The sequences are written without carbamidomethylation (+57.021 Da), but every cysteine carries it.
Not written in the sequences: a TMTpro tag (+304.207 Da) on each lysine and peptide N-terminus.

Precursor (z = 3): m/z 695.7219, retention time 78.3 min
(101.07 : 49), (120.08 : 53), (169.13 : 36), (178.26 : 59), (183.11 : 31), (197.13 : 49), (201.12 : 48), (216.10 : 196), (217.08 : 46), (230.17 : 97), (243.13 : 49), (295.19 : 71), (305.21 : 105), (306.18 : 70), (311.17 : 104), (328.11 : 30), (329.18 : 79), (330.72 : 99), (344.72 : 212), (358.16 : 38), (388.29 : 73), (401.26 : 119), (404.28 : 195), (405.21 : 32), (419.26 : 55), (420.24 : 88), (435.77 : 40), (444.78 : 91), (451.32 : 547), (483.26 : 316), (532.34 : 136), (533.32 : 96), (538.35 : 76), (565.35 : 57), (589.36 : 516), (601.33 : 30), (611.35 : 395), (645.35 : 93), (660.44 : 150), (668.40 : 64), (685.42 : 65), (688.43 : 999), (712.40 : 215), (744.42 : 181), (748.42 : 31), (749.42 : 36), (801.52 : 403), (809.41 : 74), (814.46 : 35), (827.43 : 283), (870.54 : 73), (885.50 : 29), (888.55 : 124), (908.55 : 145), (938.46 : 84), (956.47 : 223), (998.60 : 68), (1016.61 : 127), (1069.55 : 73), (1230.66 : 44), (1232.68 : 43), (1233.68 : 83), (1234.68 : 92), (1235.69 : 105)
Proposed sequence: VQGVISQLEDTCK - confident, 99%
PTMs: only the fixed ones
Formula: C77[13C]14H155N19[15N]4O29S
Calculated mass: 2084.1433 Da
Share of listed intensity explained: 66%
Cleavages seen: 12 of 12
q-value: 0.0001
Source protein: Tripartite motif-containing 55 (Trim55, G3X8Y1)
Organism: Mus musculus
Neutral mass: 2084.144 Da
Residues whose order the peaks leave open: none
Fragment assignments: 101.07 is imm Q, 183.11 is internal-IS-H2O, 201.12 is internal-IS, 216.10 is internal-SQ, 217.08 is internal-DT, 243.13 is internal-LE, 305.21 is tag ion, 306.18 is y2++, 311.17 is internal-ISQ-H2O, 329.18 is internal-ISQ, 358.16 is internal-LED, 404.28 is b1, 405.21 is y4-H2O++, 451.32 is y1, 532.34 is b2, 589.36 is b3, 611.35 is y2, 660.44 is a4, 688.43 is b4, 712.40 is y3, 801.52 is b5, 809.41 is y4-H2O, 827.43 is y4, 870.54 is b6-H2O, 888.55 is b6, 938.46 is y5-H2O, 956.47 is y5, 998.60 is b7-H2O, 1016.61 is b7, 1069.55 is y6

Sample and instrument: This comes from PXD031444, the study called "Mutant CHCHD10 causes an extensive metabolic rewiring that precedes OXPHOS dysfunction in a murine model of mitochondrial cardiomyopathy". Taxonomy: Mus musculus. Experimental condition: material: heart. Digestion of the proteins employed trypsin. Setup: Orbitrap Fusion Lumos, HCD.